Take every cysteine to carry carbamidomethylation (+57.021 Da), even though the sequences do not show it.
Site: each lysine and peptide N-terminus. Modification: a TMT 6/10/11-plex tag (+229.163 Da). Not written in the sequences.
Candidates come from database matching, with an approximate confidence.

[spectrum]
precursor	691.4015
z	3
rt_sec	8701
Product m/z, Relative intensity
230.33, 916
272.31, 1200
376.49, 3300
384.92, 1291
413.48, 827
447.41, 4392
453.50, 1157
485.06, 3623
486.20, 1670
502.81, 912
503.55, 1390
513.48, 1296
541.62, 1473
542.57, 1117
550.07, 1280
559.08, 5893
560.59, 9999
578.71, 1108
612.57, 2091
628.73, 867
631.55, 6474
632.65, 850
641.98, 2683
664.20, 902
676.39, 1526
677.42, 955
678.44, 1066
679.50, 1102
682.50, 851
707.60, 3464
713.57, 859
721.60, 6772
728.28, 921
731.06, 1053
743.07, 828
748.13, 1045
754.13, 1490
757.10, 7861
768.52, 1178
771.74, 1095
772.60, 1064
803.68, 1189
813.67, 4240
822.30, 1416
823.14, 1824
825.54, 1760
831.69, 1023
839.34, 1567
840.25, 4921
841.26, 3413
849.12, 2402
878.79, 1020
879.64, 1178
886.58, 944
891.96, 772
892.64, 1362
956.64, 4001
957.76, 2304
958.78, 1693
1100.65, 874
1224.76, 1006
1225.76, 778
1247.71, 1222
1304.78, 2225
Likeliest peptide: AVLVTGADSGFGHALAK 99%
Modifications: only the fixed ones | Chemical formula: C88[13C]8H156N22[15N]2O26 | Monoisotopic mass: 2071.1832 Da | Intensity explained: 61% | Organism: Rattus norvegicus
Marked peaks:
376.49 → y1
447.41 → y2
560.59 → y3
631.55 → y4
768.52 → y5
384.92 → y5++
825.54 → y6
413.48 → y6++
559.08 → y9++
731.06 → y13++
886.58 → y16++
513.48 → b3
612.57 → b4
713.57 → b5
956.64 → b8
1100.65 → b10
1247.71 → b11
1304.78 → b12
721.60 → b13++
757.10 → b14++
813.67 → b15++
849.12 → b16++
550.07 → y9-H2O++
748.13 → b14-H2O++
840.25 → b16-H2O++
632.65 → y4 iso1
957.76 → b8 iso1

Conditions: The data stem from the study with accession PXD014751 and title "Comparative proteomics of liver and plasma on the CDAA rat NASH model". Sample from Rattus norvegicus. Experimental condition: strain: Han Wistar (RjHan:WI); time: 12 weeks on diet; diet: CDAA and CSAA animals mixed in one TMT plex. Proteins were cut into peptides with trypsin. Mass spectrometer: Orbitrap Fusion Lumos. Fragmentation method: CID. Expect fragment mass errors of up to 0.5 m/z.